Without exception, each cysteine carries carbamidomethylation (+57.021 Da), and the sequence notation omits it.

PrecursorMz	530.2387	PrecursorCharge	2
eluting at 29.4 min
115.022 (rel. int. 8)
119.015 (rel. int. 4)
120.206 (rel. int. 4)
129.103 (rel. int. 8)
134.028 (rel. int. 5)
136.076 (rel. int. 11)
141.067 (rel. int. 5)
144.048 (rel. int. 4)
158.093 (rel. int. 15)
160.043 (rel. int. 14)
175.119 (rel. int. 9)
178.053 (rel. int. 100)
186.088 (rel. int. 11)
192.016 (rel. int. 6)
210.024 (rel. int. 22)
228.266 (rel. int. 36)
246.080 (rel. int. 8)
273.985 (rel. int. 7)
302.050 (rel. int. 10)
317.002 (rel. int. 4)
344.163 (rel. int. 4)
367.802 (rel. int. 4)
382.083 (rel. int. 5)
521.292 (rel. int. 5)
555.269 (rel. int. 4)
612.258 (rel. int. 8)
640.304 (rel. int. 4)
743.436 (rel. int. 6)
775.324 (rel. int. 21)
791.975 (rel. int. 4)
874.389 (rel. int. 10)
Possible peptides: {"NAVYYCNR": "confident, 99%"}
Modified residues: only the fixed ones
Monoisotopic mass: 1058.4604 Da
Precursor error: +2.3 ppm
Matched intensity: 23%
Cleavages seen: 4 of 7
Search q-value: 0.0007
Measured neutral mass: 1058.463 Da
Order not shown by the fragments: N1-A2, Y5-N7
Identified fragments: 136.076 immonium Y, 158.093 a(2), 175.119 y(1), 186.088 b(2), 612.258 y(4), 775.324 y(5), 874.389 y(6)

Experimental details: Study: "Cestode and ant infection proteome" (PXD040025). Sample organism: Temnothorax nylanderi. The proteins underwent trypsin digestion. Instrument used: Q Exactive HF. Fragmentation used: HCD.